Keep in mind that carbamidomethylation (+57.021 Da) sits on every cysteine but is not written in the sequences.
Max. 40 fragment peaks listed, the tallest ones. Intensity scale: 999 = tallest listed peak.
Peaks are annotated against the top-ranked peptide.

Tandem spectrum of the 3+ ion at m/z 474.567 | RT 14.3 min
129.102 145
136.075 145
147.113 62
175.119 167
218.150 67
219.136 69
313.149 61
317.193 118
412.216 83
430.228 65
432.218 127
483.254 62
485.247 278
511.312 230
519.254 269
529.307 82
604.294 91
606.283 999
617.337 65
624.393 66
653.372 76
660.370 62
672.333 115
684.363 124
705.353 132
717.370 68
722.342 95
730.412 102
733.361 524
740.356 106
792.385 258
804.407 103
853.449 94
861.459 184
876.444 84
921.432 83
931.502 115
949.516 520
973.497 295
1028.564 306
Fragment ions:
* 175.119 = y1
* 317.193 = y3
* 432.218 = y4
* 519.254 = y5
* 606.283 = y6
* 705.353 = y7
* 792.385 = y8
* 921.432 = y9
* 430.228 = b5
* 313.149 = b4-18
* 412.216 = b5-18
* 483.254 = b6-18
Best hit: SATAVAESVSSDAAR
Match confidence: 0.99
Elemental formula: C56H96N18O25
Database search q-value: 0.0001
Source protein: Peptidase M50 domain-containing protein (CHLRE_03g206929v5, A0A2K3DZR6)

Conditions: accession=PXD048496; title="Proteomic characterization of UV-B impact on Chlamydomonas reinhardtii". The biological source of the sample is Chlamydomonas reinhardtii. Sample conditions: material: cells, membrane-enriched pellet; treatment: control (UV-B blocked); time: 16 h; medium: High Salt Medium. Enzymatic digestion was performed using trypsin. Tandem mass spectra were obtained on Q Exactive HF.